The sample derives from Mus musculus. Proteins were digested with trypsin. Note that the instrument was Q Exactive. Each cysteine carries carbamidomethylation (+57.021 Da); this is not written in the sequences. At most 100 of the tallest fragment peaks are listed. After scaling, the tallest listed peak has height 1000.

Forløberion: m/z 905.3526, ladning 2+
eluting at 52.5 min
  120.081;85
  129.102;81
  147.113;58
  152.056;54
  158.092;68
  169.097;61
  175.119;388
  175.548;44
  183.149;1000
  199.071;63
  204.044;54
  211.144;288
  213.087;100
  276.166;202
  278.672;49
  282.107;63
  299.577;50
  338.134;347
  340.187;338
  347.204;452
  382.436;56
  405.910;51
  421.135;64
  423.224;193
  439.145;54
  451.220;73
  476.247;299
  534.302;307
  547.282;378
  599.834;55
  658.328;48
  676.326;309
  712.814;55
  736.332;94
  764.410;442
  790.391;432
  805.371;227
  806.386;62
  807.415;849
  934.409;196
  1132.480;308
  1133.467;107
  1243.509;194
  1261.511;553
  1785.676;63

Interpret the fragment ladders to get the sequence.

The precursor, m/z 905.3526 with charge state 2+, has neutral mass 1808.691 Da.

y ions, from the C-terminus, starting at water plus a proton (19.018):
y1 175.119: +156.101 = R
y2 276.166: +101.047 = T
y3 347.204: +71.038 = A
y4 476.247: +129.043 = E
y5 547.282: +71.035 = A
y6 676.326: +129.044 = E
y7 805.371: +129.045 = E
y8 934.409: +129.038 = E
Taking the last y ion from MH+ leaves 875.29 = a gap of unknown composition

b series (read from the N-terminus; start 1.007, a proton):
b 338.134: +337.127 = a gap of unknown composition
b 451.220: +113.086 = L/I

From b 451.220, y 934.409 and the neutral mass: 425.08 = a gap of unknown composition

From these steps alone: <gap 337.127>L<gap 425.08>EEEAEATR. I and L are not distinguished.

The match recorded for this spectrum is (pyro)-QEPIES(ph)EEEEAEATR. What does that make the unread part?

(pyro)-QEP accounts for the 337.127 gap (calc. 337.127).
ES(ph)E accounts for the 425.08 gap (calc. 425.084).
Peptide mass: 1808.699 Da (calculated).

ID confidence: very high
Peak labels: int(PI-CO) 183.149 | y11-H3PO4+ 1261.511 | y3+ 347.204 | y1+ 175.119 | y5+ 547.282 | b3+ 338.134 | int(EPI) 340.187 | y6+ 676.326 | y10-H3PO4+ 1132.480 | y4+ 476.247 | int(PI) 211.144 | y7+ 805.371 | y2+ 276.166 | y8+ 934.409 | a4+ 423.224 | a2+ 213.087 | y13-H3PO4++ 736.332 | b4+ 451.220 | y1-NH3+ 158.092